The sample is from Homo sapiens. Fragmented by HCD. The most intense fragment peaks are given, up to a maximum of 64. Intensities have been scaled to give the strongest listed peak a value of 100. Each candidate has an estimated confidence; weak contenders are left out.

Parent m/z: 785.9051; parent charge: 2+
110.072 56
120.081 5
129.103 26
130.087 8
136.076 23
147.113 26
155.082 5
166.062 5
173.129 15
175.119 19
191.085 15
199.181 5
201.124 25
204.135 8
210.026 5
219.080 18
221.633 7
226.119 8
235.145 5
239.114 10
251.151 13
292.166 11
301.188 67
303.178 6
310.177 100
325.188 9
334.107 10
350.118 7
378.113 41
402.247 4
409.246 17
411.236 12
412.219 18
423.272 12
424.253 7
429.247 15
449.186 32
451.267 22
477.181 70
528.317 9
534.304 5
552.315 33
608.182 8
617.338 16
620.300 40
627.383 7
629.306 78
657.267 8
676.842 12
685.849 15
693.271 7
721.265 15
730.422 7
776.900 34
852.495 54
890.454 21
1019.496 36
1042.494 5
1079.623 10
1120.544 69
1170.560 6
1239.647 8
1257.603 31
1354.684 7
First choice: SLIHTEC[Carbamidomethyl]LSQVQR - almost certain, 99%
PTMs: carbamidomethylation on C7 | Formula: C65H111N21O22S | Monoisotopic mass: 1569.7933 Da | Mass error: +1.5 ppm | Explained intensity: 44% | Backbone bonds with an ion: 10 of 12 | From protein: Origin recognition complex subunit 4 (ORC4, O43929) | Organism: Homo sapiens | Precursor neutral mass: 1569.796 Da | Residues whose order the peaks leave open: S1-L2, S9-Q10
Peak annotations: 629.306 y10^2+, 1120.544 y9, 110.072 imm. H, 620.300 y10-H2O^2+, 1019.496 y8, 776.900 p-H2O^2+, 552.315 b5, 1257.603 y10, 201.124 b2, 451.267 b4, 890.454 y7, 175.119 y1, 617.338 y5, 173.129 a2, 685.849 y11^2+, 251.151 int. IH, 676.842 y11-H2O^2+, 423.272 a4, 239.114 int. HT, 730.422 y6, 303.178 y2, 534.304 b5-H2O, 402.247 y3